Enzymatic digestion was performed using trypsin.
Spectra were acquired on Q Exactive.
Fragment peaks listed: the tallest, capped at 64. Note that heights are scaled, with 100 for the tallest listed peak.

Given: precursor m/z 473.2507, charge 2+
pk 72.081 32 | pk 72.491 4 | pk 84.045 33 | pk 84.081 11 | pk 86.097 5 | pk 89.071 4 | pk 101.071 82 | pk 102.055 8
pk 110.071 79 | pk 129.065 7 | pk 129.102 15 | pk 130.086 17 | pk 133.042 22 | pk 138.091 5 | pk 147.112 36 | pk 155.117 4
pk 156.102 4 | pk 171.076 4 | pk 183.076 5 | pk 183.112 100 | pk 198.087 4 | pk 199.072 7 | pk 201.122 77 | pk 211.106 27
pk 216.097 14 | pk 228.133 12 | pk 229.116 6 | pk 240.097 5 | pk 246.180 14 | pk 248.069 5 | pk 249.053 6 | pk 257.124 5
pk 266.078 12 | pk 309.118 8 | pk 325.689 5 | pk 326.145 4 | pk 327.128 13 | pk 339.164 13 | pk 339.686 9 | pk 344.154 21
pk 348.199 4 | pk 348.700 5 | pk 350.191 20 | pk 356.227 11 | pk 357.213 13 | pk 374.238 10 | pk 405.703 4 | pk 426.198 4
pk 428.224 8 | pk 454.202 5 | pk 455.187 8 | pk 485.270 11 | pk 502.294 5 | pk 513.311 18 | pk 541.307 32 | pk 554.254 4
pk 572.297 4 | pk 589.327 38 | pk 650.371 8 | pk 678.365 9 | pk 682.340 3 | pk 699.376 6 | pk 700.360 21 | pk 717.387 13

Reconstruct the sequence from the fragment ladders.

Neutral precursor mass: 944.487 Da, from m/z 473.2507 at charge 2+.

Series: y; read from: C-terminus; start: water plus a proton (19.018):
y1 147.112: +128.094 = K
y2 246.180: +99.068 = V
y3 374.238: +128.058 = Q
y4 502.294: +128.056 = Q
y5 589.327: +87.033 = S
y6 717.387: +128.060 = Q
Whole peptide (MH+) minus the last y ion: 228.11 = a gap that could be D + L/I, or E + V, or M + P

These steps get as far as <228.11>QSQQVK, leaving the gaps open.

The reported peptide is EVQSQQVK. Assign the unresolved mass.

228.11 = EV (calculated 228.111)
The peptide's calculated mass is 944.493 Da.

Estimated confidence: confident
Annotated peaks: 72.081 [imm V] | 84.045 [imm E-H2O] | 84.081 [imm K-NH3] | 101.071 [imm Q] | 102.055 [a1] | 129.102 [y1-H2O] | 130.086 [y1-NH3] | 147.112 [y1] | 201.122 [a2] | 211.106 [b2-H2O] | 229.116 [b2] | 246.180 [y2] | 326.145 [int QSQ-H2O] | 339.164 [b3-H2O] | 344.154 [int QSQ] | 350.191 [y6-H2O^2+] | 356.227 [y3-H2O] | 357.213 [y3-NH3] | 374.238 [y3] | 426.198 [b4-H2O] | 485.270 [y4-NH3] | 502.294 [y4] | 554.254 [b5-H2O] | 572.297 [y5-NH3] | 589.327 [y5] | 699.376 [y6-H2O] | 700.360 [y6-NH3] | 717.387 [y6]